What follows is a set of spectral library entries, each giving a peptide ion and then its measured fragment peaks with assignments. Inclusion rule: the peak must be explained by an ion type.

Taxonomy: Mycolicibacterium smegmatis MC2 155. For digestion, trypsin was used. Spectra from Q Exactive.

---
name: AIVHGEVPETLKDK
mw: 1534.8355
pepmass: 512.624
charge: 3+
mz: [110.073,129.103,130.087,147.114,157.135,185.130,244.130,262.142,294.156,306.120,310.142,324.133,328.153,390.237,415.738,421.258,423.199,478.281,503.322,579.327,604.371,607.324,706.393,715.404,733.414,830.465]
intensity: [49,100,21,23,42,23,20,19,11,13,12,25,11,20,21,10,31,11,14,12,26,56,36,15,19,22]
assignment: ["Imm-H","y1-H2O","y1-NH3","y1","a2","b2","y2-H2O","y2","internal VHG","internal HGE-H2O","internal PET-H2O","internal HGE","internal PET","y3","y7^2","b4","internal VHGE","b5","y4","a6","y5","b6","b7","y6-H2O","y6","y7"]
Confidence in the match: 0.99